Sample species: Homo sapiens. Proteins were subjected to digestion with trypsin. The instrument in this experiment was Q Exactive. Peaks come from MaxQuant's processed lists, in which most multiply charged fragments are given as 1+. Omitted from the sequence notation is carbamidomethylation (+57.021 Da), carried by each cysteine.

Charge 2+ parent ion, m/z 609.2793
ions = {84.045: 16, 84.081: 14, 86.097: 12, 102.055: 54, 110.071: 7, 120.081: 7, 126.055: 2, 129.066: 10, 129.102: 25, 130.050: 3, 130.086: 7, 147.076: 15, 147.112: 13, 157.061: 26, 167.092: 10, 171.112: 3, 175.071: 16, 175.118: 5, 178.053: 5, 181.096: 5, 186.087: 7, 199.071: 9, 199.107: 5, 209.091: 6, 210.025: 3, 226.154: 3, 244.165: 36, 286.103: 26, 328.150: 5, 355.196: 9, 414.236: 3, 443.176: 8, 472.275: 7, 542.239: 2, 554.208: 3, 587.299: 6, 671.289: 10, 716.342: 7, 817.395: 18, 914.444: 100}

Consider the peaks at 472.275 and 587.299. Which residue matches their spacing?
Observed difference: 115.024. Matching residue: aspartate (D). Residue mass: 115.027.

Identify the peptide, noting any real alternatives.
SSEPTEDVEPK [high]

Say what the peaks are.
- y1, 147.11
- y2, 244.17
- y4, 472.28
- y5, 587.30
- y6, 716.34
- y7, 817.40
- y8, 914.44
- b2, 175.07
- y1-H2O, 129.10
- y1-NH3, 130.09
- y2-H2O, 226.15
- y3-H2O, 355.20
- b2-H2O, 157.06
- b3-H2O, 286.10
- a2, 147.08
- internal PT-CO, 171.11
- internal PT-H2O, 181.10
- internal PT, 199.11
- internal EPT, 328.15
- internal PTED, 443.18
- internal PTEDVE, 671.29
- imm E-H2O, 84.05
- imm K-NH3, 84.08
- imm E, 102.06